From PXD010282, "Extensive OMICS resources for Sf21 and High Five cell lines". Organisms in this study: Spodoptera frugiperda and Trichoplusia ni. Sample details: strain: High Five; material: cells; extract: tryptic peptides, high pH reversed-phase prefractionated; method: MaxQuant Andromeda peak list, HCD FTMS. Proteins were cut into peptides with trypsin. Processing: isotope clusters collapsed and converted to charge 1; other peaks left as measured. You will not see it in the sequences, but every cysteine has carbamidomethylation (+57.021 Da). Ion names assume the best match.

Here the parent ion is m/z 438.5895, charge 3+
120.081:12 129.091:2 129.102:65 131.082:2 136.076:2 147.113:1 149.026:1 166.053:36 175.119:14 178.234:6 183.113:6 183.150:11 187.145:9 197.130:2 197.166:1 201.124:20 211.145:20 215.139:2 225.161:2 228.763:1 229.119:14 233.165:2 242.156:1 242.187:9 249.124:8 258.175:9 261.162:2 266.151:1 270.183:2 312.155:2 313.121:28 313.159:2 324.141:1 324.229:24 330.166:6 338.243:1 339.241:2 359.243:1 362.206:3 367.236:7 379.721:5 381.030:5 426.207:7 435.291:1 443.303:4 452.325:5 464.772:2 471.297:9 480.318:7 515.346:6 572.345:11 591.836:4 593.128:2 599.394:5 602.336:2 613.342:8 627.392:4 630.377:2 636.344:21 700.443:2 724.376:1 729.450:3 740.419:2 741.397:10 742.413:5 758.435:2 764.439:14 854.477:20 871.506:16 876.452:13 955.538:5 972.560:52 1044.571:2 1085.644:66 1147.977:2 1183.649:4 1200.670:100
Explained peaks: y1 = 175.119, y4 = 515.346, y4^2 = 258.175, y5 = 630.377, y6 = 758.435, y6^2 = 379.721, y7 = 871.506, y8 = 972.560, y9 = 1085.644, y10 = 1200.670, b2 = 229.119, y5-NH3 = 613.342, y6-H2O = 740.419, y6-NH3 = 741.397, y7-NH3 = 854.477, y8-NH3 = 955.538, y10-NH3 = 1183.649, y10-H2O^2 = 591.836, a2 = 201.124, IT-CO internal = 187.145, IT-H2O internal = 197.130, IT internal = 215.139, DIT-H2O internal = 312.155, DIT internal = 330.166
Best candidate: IDITIQDALRR (0.99)
PTMs: none
Precursor mass error: +0.3 ppm
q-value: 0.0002
Neutral mass: 1312.747 Da
Stretches of unproven order: A8-R10